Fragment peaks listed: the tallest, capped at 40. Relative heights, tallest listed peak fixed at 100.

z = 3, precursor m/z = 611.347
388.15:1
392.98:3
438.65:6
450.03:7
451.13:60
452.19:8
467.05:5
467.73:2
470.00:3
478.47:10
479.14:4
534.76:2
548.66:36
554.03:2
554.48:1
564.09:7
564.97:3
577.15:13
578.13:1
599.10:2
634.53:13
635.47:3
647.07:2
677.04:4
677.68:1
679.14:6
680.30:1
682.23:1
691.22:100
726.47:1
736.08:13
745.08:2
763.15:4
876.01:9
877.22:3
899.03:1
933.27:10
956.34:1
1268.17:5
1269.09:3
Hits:
#1 (tmtpro)-TEDIIGYGDIK(tmtpro) (99%)
Mods: a TMTpro tag on the N-terminus and a TMTpro tag on K11; Monoisotopic mass: 1831.0224 Da; Share of listed intensity explained: 87%; Measured neutral mass: 1831.019 Da
Explained peaks: 438.65 is b5++ | 450.03 is y5++ | 451.13 is y1 | 452.19 is y1 isotope | 467.05 is b6++ | 478.47 is y6++ | 548.66 is b7++ | 564.09 is y2 | 564.97 is y2 isotope | 577.15 is b8++ | 634.53 is b9++ | 679.14 is y3 | 680.30 is y3 isotope | 691.22 is b10++ | 736.08 is y4 | 745.08 is b4-H2O | 763.15 is b4 | 876.01 is b5 | 933.27 is b6 | 956.34 is y6

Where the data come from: Taxonomy: Bacillus phage SPO1. Digested with trypsin. Run on Orbitrap Eclipse, fragmented with CID. Fragments were measured at unit resolution, so match them within 0.5 m/z.